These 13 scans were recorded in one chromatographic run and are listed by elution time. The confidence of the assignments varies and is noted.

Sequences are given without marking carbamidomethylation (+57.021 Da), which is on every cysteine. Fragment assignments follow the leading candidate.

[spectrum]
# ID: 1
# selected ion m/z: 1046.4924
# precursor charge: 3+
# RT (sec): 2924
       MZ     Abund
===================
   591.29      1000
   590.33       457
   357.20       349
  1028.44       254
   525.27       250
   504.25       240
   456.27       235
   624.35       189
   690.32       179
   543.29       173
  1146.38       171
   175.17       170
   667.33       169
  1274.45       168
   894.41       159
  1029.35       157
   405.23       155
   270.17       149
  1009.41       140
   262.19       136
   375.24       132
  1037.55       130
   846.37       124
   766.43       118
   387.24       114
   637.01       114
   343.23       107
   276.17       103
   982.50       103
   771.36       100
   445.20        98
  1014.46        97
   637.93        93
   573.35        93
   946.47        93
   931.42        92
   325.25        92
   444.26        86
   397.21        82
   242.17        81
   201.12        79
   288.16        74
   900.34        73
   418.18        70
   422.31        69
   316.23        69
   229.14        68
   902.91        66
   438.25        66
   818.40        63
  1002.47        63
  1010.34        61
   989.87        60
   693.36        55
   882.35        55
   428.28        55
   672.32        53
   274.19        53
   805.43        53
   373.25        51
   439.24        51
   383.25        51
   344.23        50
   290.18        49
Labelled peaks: no ion series assigned
Best match: unassigned
Measured neutral mass: 3136.455 Da

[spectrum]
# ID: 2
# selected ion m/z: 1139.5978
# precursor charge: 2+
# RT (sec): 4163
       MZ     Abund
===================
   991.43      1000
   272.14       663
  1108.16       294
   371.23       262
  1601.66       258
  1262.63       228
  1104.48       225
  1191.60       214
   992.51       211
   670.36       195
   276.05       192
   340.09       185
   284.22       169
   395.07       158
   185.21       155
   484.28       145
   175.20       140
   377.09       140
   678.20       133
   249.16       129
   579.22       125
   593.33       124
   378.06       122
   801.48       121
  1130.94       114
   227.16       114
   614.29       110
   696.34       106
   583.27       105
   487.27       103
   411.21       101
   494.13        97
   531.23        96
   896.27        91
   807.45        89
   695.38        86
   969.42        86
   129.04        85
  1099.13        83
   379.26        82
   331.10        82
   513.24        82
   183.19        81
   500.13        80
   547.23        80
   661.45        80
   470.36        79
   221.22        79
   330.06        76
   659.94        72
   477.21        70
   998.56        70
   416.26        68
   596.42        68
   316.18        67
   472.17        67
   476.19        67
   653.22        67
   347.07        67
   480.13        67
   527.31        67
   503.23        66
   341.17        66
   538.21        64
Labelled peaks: y1 +R = 175.20 | y2 +P = 272.14 | y3 +V = 371.23 | y4 +I = 484.28 | y5 +V = 583.27 | y6 +S = 670.36 | y7 +H = 807.45 | b2 +LA = 185.21 | b3 +V = 284.22 | b5 +CS = 531.23 | b6 +M[Oxidation] = 678.20 | b5-H2O = 513.24 | a4 = 416.26 | a5 = 503.23
Best match: LAVCSM[Oxidation]PVGQSLPNHSVIVPR picked at isotope +1 [99%]
Theoretical neutral mass: 2276.1769 Da
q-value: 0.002
Measured neutral mass: 2277.181 Da (M+1 peak)
Order not shown by the fragments: L1-A2, C4-S5, P7-N14

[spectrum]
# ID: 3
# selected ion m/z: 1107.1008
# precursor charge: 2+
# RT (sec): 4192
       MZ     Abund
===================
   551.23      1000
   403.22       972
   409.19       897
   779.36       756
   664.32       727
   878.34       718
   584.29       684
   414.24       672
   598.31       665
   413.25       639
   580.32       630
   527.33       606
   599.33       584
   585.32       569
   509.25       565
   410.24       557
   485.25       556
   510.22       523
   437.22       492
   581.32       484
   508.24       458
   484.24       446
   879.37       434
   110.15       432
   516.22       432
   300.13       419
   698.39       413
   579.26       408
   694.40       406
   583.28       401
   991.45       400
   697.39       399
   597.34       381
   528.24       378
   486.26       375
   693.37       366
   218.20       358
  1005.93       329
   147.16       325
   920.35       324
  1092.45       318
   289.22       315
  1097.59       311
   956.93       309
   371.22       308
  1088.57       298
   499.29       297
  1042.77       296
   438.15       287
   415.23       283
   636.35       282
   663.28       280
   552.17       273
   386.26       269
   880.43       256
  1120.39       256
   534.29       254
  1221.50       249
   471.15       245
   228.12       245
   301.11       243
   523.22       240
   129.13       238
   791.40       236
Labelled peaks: y1 +K = 147.16 | y6 = 693.37 | y10 = 1092.45 | y11 +E = 1221.50 | y20++ = 1042.77 | b4 = 414.24 | b5 +A = 485.25 | b9 = 878.34 | b10 +I = 991.45 | b11 +E = 1120.39 | y1-H2O = 129.13 | y2-H2O = 228.12 | a4 = 386.26 | y5 or b7-NH3 = 636.35 | p-H2O++ = 1097.59 | b9 isotope = 879.37
Best match: QDVAAPAPQIELAQSGRSFVK picked at isotope +1 [30%]; else something unlisted [70%]
Measured neutral mass: 2212.187 Da (M+1 peak)

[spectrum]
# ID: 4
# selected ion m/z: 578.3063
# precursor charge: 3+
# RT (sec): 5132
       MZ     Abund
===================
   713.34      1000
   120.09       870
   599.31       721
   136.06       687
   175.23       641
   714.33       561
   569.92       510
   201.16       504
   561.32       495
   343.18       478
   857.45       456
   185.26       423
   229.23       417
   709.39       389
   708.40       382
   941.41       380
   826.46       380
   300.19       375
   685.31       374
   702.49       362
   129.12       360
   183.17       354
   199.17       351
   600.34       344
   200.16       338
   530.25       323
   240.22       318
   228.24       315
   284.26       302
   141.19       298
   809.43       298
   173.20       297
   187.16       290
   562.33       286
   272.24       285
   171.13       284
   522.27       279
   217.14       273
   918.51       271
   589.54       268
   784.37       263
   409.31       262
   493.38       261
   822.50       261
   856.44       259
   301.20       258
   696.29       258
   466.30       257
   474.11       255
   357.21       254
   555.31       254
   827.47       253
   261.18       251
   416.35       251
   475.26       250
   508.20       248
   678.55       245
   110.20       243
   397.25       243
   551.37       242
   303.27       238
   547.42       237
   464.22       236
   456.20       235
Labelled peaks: y1 +R = 175.23 | y2 +Q = 303.27 | y3 +L = 416.35 | y4 +N = 530.25 | y7 +IN[Deamidated]C = 918.51 | y11++ = 696.29 | b2 +LD = 229.23 | b3 +N = 343.18 | b5 +LV = 555.31 | b6 +F = 702.49 | b9++ +IIN[Deamidated] = 522.27 | a2 = 201.16 | b4 or b8-H2O++ = 456.20 | immonium F = 120.09
Best match: LDNLVFIIN[Deamidated]CNLQR [90%]; else LDNLVFIINCN[Deamidated]LQR [5%]
Theoretical neutral mass: 1731.8978 Da
Precursor error: -0.4 ppm
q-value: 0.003
Measured neutral mass: 1731.897 Da
Order not shown by the fragments: L1-D2, L4-V5, I8-N9

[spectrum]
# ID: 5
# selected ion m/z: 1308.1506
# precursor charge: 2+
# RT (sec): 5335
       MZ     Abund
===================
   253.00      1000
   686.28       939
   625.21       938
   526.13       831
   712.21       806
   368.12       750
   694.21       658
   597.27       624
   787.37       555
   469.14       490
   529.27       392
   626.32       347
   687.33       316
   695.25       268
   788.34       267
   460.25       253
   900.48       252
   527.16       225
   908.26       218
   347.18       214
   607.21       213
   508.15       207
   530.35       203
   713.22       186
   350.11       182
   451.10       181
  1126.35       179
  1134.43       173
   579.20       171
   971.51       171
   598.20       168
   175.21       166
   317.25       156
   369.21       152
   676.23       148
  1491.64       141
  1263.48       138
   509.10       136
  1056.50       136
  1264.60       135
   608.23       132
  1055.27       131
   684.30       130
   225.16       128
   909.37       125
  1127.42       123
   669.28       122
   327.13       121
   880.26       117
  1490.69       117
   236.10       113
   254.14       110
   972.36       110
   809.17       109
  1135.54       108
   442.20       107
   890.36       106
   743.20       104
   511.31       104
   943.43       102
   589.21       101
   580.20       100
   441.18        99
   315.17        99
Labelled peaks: y1 +R = 175.21 | y3 +AT = 347.18 | y4 +I = 460.25 | b2 +DH = 253.00 | b3 +D = 368.12 | b4 +T = 469.14 | b5 +G = 526.13 | b6 +V = 625.21 | b7 +S = 712.21 | b8 +P = 809.17 | b9 +V = 908.26 | b11 +FA = 1126.35 | y4-H2O = 442.20 | b3-H2O = 350.11 | b4-H2O = 451.10 | b5-H2O = 508.15 | b6-H2O = 607.21 | b7-H2O = 694.21 | b9-H2O = 890.36 | a2 = 225.16 | a4 = 441.18 | a6 = 597.27 | a7 = 684.30 | b3 isotope = 369.21 | b5 isotope = 527.16 | b6 isotope = 626.32 | b7-H2O isotope = 695.25 | b9 isotope = 909.37 | b11 isotope = 1127.42
Best match: DHDTGVSPVFAGGVEYAVTRD[Dehydrated]IATR [35%]; else DHDTGVSPVFAGGVEYAVT[Dehydrated]RDIATR [25%]; else DHDTGVSPVFAGGVE[Dehydrated]YAVTRDIATR [15%]; else something unlisted [25%]
Measured neutral mass: 2614.287 Da

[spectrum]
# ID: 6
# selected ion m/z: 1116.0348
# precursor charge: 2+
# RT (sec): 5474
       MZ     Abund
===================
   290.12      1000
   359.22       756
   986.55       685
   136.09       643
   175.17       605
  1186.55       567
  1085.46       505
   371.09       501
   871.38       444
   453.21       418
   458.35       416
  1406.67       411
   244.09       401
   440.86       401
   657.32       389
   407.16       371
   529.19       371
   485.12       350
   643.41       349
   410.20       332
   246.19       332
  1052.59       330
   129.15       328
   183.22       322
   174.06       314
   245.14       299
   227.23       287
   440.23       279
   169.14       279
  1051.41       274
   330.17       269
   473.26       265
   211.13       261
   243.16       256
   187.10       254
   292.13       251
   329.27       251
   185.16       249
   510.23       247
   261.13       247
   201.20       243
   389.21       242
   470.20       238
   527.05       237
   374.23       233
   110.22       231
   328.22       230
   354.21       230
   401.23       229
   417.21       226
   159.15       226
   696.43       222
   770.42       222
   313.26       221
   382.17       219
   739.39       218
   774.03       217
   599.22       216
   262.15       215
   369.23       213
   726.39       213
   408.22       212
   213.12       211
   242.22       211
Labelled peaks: y1 +R = 175.17 | y2 +A = 246.19 | y3 +L = 359.22 | y4 +V = 458.35 | y5 +A = 529.19 | y6 +Q = 657.32 | y7 +I = 770.42 | y8 +T = 871.38 | y9 +D = 986.55 | y10 +V = 1085.46 | y11 +T = 1186.55 | y13 +GY = 1406.67 | b2 +AW[Dioxidation] = 290.12 | b3 +Y = 453.21 | b5 +QD = 696.43 | y4-H2O = 440.23 | immonium Y = 136.09
Best match: AW[Dioxidation]YQDEGYTVDTIQAVLAR [90%]
Theoretical neutral mass: 2230.0542 Da
Precursor error: +0.4 ppm
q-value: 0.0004
Measured neutral mass: 2230.055 Da
Order not shown by the fragments: A1-W2, Q4-D5, G7-Y8

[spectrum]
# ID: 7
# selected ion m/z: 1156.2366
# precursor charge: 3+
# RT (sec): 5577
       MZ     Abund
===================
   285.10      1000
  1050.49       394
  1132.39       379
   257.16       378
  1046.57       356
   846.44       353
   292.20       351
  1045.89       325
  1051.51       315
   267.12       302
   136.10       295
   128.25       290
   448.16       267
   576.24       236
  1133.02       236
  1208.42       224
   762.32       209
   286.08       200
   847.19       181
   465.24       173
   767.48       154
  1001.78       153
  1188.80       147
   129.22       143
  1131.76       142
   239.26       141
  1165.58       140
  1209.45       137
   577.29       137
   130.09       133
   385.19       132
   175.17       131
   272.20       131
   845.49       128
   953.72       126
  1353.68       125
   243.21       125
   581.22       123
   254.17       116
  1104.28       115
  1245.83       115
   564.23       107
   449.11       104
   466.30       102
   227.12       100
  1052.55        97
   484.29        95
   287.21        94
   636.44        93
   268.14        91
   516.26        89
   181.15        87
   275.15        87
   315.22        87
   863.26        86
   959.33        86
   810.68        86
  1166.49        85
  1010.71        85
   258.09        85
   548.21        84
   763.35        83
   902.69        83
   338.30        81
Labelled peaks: y1 +R = 175.17 | y8 = 845.49 | y9 +G = 902.69 | y10 +G = 959.33 | y22++ = 1133.02 | b3 +VSQ = 315.22 | y4-NH3 = 385.19
Best match: VSQAIESGM[Oxidation]IGINECAVSTELGPFGGVKESGLGR picked at isotope +1 [35%]; else something unlisted [65%]
Measured neutral mass: 3465.688 Da (M+1 peak)

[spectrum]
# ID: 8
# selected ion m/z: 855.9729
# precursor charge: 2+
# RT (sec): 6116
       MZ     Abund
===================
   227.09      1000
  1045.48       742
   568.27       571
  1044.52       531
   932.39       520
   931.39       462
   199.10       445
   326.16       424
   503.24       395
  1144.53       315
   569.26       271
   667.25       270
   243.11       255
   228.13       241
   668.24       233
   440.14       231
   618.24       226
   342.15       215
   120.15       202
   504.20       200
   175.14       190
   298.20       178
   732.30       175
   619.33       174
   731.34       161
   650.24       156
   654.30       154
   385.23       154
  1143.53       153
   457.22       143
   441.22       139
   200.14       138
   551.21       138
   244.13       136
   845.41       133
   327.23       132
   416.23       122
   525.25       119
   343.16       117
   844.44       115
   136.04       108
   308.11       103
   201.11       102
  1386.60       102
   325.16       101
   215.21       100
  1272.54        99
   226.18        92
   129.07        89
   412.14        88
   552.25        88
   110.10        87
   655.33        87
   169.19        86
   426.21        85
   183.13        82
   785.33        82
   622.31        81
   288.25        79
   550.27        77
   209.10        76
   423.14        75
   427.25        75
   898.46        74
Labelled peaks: y1 +R = 175.14 | y2 +L = 288.25 | y4 +GA = 416.23 | y5 +S = 503.24 | y6 +D = 618.24 | y7 +L = 731.34 | y8 +L = 844.44 | y9 +S = 931.39 | y10 +I = 1044.52 | y11 +V = 1143.53 | b2 +[Delta:H(2)C(2)]-EA = 227.09 | b3 +V = 326.16 | b4 +N = 440.14 | b5 +Q = 568.27 | b6 +V = 667.25 | y3-NH3 = 342.15 | b2-H2O = 209.10 | b3-H2O = 308.11 | b4-NH3 = 423.14 | b5-H2O = 550.27 | b5-NH3 = 551.21 | b6-NH3 = 650.24 | a2 = 199.10 | a3 = 298.20 | a4 = 412.14 | b5 isotope = 569.26
Best match: [Delta:H(2)C(2)]-EAVNQVISLLDSGALR [85%]; else something unlisted [15%]
Theoretical neutral mass: 1709.9312 Da
Precursor error: +0.0 ppm
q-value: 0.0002
Measured neutral mass: 1709.931 Da
Order not shown by the fragments: E1-A2, G13-A14

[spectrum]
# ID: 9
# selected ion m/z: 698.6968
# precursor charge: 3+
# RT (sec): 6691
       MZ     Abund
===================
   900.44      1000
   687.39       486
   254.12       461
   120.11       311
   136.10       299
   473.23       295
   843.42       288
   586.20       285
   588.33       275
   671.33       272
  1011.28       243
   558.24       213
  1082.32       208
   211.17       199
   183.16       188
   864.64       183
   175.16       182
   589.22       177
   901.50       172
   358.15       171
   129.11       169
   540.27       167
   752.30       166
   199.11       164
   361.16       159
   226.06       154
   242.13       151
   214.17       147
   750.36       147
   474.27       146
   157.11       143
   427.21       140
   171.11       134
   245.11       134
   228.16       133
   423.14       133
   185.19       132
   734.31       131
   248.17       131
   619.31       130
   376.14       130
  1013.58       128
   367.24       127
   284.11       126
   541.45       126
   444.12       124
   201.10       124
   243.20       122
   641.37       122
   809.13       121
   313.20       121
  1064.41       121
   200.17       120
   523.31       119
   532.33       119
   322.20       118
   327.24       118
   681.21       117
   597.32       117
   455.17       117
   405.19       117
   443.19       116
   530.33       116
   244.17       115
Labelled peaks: y2 +TK = 248.17 | y3 +I = 361.16 | y4 +I = 474.27 | y5 +N = 588.33 | y6 +V = 687.39 | y8 +GV = 843.42 | y9 +G = 900.44 | y10 +I = 1013.58 | b7 = 750.36 | b12++ = 597.32 | immonium Y = 136.10 | y9 isotope = 901.50
Best match: GPMSTLYGSDAIGGVVNIITK picked at isotope +1 [85%]; else something unlisted [15%]
Theoretical neutral mass: 2092.0874 Da
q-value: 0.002
Measured neutral mass: 2093.069 Da (M+1 peak)
Order not shown by the fragments: G1-Y7, G8-A11, G14-V15, T20-K21

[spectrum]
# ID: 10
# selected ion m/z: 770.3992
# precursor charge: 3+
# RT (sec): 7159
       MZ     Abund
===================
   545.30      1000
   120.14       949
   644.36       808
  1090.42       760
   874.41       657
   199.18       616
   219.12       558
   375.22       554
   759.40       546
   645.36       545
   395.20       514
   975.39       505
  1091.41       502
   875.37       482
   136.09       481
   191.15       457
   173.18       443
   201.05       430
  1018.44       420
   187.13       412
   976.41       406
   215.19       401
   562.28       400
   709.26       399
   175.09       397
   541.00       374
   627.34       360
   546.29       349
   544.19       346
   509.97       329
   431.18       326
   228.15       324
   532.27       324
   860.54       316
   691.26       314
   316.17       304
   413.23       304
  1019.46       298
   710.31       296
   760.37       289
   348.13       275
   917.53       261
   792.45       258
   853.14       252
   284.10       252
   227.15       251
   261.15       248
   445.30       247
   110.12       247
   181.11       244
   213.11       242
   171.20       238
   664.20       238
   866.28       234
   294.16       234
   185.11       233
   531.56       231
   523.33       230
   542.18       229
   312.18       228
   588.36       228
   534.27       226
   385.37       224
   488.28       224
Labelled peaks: no ion series assigned
Best match: no peptide assigned
Measured neutral mass: 2308.176 Da

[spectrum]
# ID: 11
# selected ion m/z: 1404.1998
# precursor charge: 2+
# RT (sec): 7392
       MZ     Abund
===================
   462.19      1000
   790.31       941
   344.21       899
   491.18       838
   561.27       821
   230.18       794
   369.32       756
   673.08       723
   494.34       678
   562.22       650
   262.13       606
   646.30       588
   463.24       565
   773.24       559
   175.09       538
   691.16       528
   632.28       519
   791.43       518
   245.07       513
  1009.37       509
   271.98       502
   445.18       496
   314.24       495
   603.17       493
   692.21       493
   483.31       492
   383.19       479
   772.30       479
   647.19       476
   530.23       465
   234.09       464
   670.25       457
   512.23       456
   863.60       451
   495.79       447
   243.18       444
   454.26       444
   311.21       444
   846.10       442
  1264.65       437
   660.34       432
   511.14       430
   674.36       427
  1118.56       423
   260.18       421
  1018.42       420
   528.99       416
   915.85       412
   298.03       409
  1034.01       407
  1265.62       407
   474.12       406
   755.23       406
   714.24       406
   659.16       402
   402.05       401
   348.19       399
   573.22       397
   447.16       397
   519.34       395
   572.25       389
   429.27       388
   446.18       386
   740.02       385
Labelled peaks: y2 +LK = 260.18 | y4 +AY = 494.34 | y11 = 1264.65 | b2 +TQ = 230.18 | b3 +N = 344.21 | b4 +F = 491.18 | b6 +EA = 691.16 | b7 +V = 790.31 | b7-H2O = 772.30 | y11 isotope = 1265.62
Best match: TQNFEAVAQYQ[Deamidated]FDFGLRPSIAYLK [20%]; else TQNFEAVAQ[Deamidated]YQFDFGLRPSIAYLK [10%]; else TQNFEAVAQYQFDFGLR[Deamidated]PSIAYLK [5%]; else something unlisted [65%]
Measured neutral mass: 2806.385 Da

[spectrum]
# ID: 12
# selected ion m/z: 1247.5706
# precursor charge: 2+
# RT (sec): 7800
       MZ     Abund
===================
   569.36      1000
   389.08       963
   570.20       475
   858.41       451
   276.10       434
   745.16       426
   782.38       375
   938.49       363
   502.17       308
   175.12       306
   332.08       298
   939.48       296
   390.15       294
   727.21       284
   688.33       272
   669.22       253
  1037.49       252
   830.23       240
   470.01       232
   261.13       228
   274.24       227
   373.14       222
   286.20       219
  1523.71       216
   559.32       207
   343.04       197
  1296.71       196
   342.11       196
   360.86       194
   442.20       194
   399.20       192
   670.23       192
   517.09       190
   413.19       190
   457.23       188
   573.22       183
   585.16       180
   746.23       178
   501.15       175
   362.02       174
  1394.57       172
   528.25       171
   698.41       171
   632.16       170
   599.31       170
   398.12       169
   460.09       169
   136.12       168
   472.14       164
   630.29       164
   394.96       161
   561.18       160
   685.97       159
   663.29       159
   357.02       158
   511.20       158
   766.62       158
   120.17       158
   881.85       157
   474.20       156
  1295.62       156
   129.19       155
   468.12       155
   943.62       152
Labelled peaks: no ion series assigned
Best match: no reliable match
Measured neutral mass: 2493.127 Da

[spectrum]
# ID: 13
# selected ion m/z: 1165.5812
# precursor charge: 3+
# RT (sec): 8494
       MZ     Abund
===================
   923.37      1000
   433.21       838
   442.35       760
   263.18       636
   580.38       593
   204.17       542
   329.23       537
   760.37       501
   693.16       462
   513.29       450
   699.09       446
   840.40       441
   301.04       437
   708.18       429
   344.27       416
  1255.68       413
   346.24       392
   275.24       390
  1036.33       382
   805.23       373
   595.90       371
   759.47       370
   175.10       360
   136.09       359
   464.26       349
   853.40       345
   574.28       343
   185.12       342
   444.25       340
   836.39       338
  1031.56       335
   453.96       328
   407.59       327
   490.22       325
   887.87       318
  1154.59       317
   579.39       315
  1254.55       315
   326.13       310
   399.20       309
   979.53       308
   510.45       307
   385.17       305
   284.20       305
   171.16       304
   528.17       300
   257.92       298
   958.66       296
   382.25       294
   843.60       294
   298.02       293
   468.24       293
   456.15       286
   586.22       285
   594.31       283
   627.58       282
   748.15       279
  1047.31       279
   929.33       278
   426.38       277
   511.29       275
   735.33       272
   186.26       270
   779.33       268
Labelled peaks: y2 +GK = 204.17 | y3 +A = 275.24 | y4 +A = 346.24 | y5 +S = 433.21 | y6 +F = 580.38 | y12 = 1254.55 | b4 = 329.23 | b5 +I = 442.35 | b6 +A = 513.29 | b13 = 1255.68 | b7-H2O = 594.31
Best match: SAGIIAVN[Deamidated]LNEGDELIGVDLTSGSDEVMLFSAAGK picked at isotope +1 [50%]; else SAGIIAVNLNDGDELIGVDLTSGSDEVM[Oxidation]LFSAAGK [25%]; else SAGIIAVNLN[Deamidated]EGDELIGVDLTSGSDEVMLFSAAGK picked at isotope +1 [15%]
Measured neutral mass: 3493.722 Da (M+1 peak)

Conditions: The proteins had been digested by trypsin. Instrument | Orbitrap Fusion Lumos. Fragment masses are of low resolution, good to about 0.5 m/z.